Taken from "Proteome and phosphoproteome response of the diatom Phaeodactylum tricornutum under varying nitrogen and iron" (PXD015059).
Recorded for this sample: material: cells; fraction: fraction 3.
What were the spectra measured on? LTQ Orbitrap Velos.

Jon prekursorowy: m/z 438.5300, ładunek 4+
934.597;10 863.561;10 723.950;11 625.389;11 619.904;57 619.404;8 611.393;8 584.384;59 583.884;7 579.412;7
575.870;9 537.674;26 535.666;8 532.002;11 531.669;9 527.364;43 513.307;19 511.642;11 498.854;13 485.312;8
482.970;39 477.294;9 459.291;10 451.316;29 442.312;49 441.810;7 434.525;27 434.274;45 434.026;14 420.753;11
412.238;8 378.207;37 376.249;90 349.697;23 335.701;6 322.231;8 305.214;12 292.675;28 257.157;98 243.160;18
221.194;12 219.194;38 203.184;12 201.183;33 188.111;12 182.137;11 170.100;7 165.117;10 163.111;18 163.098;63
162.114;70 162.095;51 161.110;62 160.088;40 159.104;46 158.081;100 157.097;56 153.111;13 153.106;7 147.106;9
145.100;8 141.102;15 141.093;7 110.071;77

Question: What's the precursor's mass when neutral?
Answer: 1750.091 Da. Working: subtract the proton mass 1.00728 from the m/z, then multiply by 4.

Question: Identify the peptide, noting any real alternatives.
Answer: (itraq8)-AHANGIK(itraq8)K(itraq8)
P(correct): 99%
Lower-ranked matches: none found

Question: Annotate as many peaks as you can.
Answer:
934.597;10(none) 863.561;10(none) 723.950;11(none) 625.389;11(none) 619.904;57(y6++) 619.404;8(none) 611.393;8(y6-NH3++) 584.384;59(y5++) 583.884;7(none) 579.412;7(none)
575.870;9(y5-NH3++) 537.674;26(none) 535.666;8(none) 532.002;11(none) 531.669;9(none) 527.364;43(y4++) 513.307;19(b2) 511.642;11(none) 498.854;13(y3++) 485.312;8(a2)
482.970;39(none) 477.294;9(none) 459.291;10(y7+++) 451.316;29(y1) 442.312;49(y2++) 441.810;7(none) 434.525;27(none) 434.274;45(none) 434.026;14(parent-H2O++++) 420.753;11(none)
412.238;8(none) 378.207;37(b5++) 376.249;90(b1) 349.697;23(b4++) 335.701;6(none) 322.231;8(none) 305.214;12(cleaved tag) 292.675;28(b3++) 257.157;98(b2++) 243.160;18(none)
221.194;12(none) 219.194;38(none) 203.184;12(none) 201.183;33(none) 188.111;12(none) 182.137;11(none) 170.100;7(none) 165.117;10(none) 163.111;18(none) 163.098;63(none)
162.114;70(none) 162.095;51(none) 161.110;62(none) 160.088;40(none) 159.104;46(none) 158.081;100(none) 157.097;56(none) 153.111;13(none) 153.106;7(none) 147.106;9(none)
145.100;8(none) 141.102;15(none) 141.093;7(none) 110.071;77(immonium H)